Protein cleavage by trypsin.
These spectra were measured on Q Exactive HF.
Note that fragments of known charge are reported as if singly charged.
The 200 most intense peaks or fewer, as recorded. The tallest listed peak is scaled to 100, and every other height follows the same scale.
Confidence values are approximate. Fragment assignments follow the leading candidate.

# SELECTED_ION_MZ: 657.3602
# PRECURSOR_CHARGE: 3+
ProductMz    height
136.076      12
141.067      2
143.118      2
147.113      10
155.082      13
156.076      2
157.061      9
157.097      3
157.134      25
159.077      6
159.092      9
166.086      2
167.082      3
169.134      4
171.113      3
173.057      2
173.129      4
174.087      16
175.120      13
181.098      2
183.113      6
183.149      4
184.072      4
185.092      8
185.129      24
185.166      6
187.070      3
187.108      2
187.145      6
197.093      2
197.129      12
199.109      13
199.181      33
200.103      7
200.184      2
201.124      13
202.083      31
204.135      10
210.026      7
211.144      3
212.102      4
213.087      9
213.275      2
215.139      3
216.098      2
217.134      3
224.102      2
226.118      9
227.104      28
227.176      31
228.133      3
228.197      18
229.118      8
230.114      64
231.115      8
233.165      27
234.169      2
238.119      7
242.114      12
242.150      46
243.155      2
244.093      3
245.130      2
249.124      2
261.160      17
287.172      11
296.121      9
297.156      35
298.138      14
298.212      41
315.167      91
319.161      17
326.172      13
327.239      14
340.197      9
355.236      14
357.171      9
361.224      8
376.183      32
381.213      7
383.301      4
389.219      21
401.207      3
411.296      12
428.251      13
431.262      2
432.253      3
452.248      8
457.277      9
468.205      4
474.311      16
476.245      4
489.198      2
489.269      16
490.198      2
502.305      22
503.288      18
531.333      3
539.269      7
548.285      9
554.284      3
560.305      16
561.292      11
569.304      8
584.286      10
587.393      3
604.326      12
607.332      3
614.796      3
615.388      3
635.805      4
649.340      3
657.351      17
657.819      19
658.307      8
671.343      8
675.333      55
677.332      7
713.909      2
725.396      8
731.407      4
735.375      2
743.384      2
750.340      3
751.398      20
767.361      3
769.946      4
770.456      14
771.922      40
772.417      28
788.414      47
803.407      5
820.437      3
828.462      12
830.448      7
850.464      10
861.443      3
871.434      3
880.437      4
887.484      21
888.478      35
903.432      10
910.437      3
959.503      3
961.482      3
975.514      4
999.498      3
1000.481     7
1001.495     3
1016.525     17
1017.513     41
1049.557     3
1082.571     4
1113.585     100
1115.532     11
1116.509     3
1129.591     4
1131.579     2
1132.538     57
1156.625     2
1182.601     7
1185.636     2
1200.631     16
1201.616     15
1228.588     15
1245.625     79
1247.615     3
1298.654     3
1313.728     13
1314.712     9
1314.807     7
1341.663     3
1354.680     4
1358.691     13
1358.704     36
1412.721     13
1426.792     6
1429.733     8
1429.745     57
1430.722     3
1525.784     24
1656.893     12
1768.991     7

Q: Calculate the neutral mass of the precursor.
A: 1969.059 Da. Working: subtract the proton mass 1.00728 from the m/z, then multiply by 3.

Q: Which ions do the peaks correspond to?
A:
230.114	y2+ +PN
569.304	y5+ +PNK
888.478	y7+ +YR
1017.513	y8+ +E
1132.538	y9+ +D
1245.625	y10+ +L
1358.704	y11+ +I
1429.745	y12+ +A
771.922	y13++ +L
828.462	y14++ +I
1768.991	y15+ +L
202.083	b2+ +NS
315.167	b3+ +L
428.251	b4+ +I
212.102	y2-H2O+
213.087	y2-NH3+
340.197	y3-H2O+
999.498	y8-H2O+
1000.481	y8-NH3+
1228.588	y10-NH3+
614.796	y10-NH3++
671.343	y11-NH3++
1412.721	y12-NH3+
184.072	b2-H2O+
297.156	b3-H2O+
298.138	b3-NH3+
174.087	a2+
287.172	a3+
298.212	int(ILA)
411.296	int(LILA)
136.076	imm. Y
231.115	y2+ 13C
772.417	y13++ 13C

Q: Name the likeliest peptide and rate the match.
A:
  NSLILAILDEYRPNKPN [0.99]

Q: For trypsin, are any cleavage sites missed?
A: No.

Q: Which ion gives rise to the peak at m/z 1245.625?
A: At m/z 1245.625 the ion is y10+, which denotes the last 10 residues (LDEYRPNKPN), charge 1+.